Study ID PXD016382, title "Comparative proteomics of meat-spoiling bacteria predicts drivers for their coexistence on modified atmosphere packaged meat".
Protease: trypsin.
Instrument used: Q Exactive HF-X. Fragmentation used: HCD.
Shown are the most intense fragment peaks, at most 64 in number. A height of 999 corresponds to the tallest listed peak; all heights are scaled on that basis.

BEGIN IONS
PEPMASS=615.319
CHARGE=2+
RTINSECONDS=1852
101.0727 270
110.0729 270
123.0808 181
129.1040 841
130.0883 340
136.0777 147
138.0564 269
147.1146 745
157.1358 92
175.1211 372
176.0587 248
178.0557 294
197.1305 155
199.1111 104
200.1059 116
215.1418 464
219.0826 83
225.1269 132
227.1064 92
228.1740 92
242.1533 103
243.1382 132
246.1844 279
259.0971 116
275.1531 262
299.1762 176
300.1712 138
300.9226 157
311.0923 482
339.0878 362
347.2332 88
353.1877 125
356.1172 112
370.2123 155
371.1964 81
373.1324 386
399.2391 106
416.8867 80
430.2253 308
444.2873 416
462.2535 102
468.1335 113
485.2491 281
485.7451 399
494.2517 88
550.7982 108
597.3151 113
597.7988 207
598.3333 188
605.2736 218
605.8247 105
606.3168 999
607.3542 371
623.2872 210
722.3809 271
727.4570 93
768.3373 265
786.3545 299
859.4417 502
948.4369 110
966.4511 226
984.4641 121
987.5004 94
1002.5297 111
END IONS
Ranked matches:
1. ELQHDYPTVK (confident)
Molecular formula: C55H84N14O18
Theoretical neutral mass: 1228.6088 Da
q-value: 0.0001
Residues the ladder does not order: none
Ion assignments: {"147.11": "y1", "246.18": "y2", "347.23": "y3", "444.29": "y4", "607.35": "y5", "722.38": "y6", "859.44": "y7", "430.23": "y7 2+", "987.50": "y8", "494.25": "y8 2+", "550.80": "y9 2+", "243.14": "b2", "371.20": "b3", "623.29": "b5", "786.35": "b6", "984.46": "b8", "129.10": "y1-H2O", "130.09": "y1-NH3", "228.17": "y2-H2O", "485.25": "y8-H2O 2+", "485.75": "y8-NH3 2+", "225.13": "b2-H2O", "353.19": "b3-H2O", "605.27": "b5-H2O", "768.34": "b6-H2O", "966.45": "b8-H2O", "215.14": "a2", "606.32": "p-H2O 2+", "199.11": "int(PT)", "242.15": "int(LQ)", "101.07": "imm(Q)", "110.07": "imm(H)", "136.08": "imm(Y)"}